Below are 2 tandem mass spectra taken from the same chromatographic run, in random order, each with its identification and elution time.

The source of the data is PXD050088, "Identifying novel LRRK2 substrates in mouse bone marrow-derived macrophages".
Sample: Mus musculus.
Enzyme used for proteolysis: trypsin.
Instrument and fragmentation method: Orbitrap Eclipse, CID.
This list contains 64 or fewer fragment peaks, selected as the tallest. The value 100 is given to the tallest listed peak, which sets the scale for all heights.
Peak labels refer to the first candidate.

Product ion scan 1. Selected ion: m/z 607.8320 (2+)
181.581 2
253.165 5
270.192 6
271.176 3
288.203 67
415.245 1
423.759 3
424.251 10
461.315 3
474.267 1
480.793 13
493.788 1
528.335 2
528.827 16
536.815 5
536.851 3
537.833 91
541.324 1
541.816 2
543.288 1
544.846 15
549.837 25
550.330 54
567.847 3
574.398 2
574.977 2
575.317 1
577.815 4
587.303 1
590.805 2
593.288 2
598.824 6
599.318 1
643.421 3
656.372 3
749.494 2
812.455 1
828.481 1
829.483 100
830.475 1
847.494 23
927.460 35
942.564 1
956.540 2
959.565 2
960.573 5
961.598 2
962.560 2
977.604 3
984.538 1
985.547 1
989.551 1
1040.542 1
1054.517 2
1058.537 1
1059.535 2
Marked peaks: y2 +LR 288.20, y4 +AD 474.27, b1 +[TMTpro]-R 461.32, b2 +L 574.40, b5 +S[Phospho]AD 927.46, b6 +L 1040.54, y2-H2O 270.19, y2-NH3 271.18, y5-H3PO4 543.29, y6-H3PO4 656.37, b3-H3PO4 643.42, b5-H3PO4 829.48, b5-H3PO4++ 415.25, b6-H3PO4 942.56, p-H2O++ 598.82, p-NH3++ 599.32
Interpretation: [TMTpro]-RLS[Phospho]ADLR [very strong]
Recorded at 46.5 min

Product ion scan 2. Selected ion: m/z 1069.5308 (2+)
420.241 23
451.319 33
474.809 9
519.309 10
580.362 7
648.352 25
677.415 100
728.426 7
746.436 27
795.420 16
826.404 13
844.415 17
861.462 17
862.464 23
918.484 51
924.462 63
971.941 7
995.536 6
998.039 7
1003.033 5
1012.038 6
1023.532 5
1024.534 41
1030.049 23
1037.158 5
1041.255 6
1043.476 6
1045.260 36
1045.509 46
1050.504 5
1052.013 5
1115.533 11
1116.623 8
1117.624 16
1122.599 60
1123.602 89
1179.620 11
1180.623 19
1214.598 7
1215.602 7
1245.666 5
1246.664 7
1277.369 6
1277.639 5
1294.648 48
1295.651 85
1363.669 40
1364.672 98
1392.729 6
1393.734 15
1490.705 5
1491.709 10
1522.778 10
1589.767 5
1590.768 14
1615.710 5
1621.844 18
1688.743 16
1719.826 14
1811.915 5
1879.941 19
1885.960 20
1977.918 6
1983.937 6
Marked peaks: y1 +K[TMTpro] 451.32, y2 +E 580.36, y3 +P 677.42, y4 +S[Phospho] 844.42, y7 +VGD 1115.53, y8 +V 1214.60, y10 +FE 1490.71, b1 +[TMTpro]-D 420.24, b2 +V 519.31, b3 +E 648.35, b4 +F 795.42, b5 +E 924.46, b6 +V 1023.53, b7 +V 1122.60, b8 +G 1179.62, b9 +D 1294.65, y4-H3PO4 746.44, y4-H2O 826.40, y5-H3PO4 861.46, y6-H3PO4 918.48, y8-H3PO4 1116.62, y9-H3PO4 1245.67, y10-H3PO4 1392.73, b10-H3PO4 1363.67, b12-H3PO4 1589.77, a6 995.54, y8 isotope 1215.60, y9-H3PO4 isotope 1246.66
Interpretation: [TMTpro]-DVEFEVVGDS[Phospho]PEK[TMTpro] [very strong]
Recorded at 106.7 min